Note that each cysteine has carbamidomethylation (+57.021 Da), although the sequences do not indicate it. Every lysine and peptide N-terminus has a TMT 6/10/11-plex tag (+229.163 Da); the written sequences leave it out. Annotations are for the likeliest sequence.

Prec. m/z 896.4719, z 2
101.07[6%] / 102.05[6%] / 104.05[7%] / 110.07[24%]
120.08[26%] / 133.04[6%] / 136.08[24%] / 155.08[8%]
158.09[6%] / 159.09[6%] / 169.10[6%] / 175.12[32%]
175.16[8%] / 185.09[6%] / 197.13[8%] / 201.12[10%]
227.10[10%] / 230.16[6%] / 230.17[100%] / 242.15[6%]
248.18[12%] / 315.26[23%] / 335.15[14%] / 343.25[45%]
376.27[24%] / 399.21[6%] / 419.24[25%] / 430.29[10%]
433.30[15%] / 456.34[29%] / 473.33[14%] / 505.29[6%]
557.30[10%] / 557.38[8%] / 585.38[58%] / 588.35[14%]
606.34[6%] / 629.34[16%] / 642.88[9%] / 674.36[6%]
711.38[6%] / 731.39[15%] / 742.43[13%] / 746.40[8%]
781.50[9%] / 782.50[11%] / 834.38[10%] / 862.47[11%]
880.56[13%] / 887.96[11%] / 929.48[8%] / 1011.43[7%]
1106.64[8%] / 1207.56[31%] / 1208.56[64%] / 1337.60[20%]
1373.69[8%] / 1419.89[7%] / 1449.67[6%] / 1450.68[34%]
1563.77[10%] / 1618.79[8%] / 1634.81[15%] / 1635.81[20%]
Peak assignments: y1 at 175.12, y3 at 419.24, y8 at 1011.43, y10 at 1207.56, b1 at 343.25, b2 at 456.34, b3 at 585.38, b5 at 781.50, b6 at 880.56, b10 at 1373.69, y1-NH3 at 158.09, a1 at 315.26, a3 at 557.38, prec-NH3 2+ at 887.96, imm E at 102.05, imm M at 104.05, imm C(cam) at 133.04, intact tag at 230.17
Candidate: LLEPVVCMSDMLR
Posterior probability: 99%
Modifications: only the fixed ones
Elemental formula: C74[13C]4H135N18[15N]O22S3
Calculated mass: 1790.9296 Da
Precursor mass error: -0.2 ppm
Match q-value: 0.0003
Protein: vesicle-fusing ATPase (VPS4B, A0ABI7X8V3)
Precursor neutral mass: 1790.929 Da
Order not fixed by the main ion series: P4-V5, C7-D10, M11-L12

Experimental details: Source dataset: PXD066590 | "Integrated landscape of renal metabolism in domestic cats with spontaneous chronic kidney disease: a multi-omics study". organism=Felis catus. Conditions of this sample: material: kidney cortex. Digested with trypsin. Measured on Orbitrap Fusion Lumos.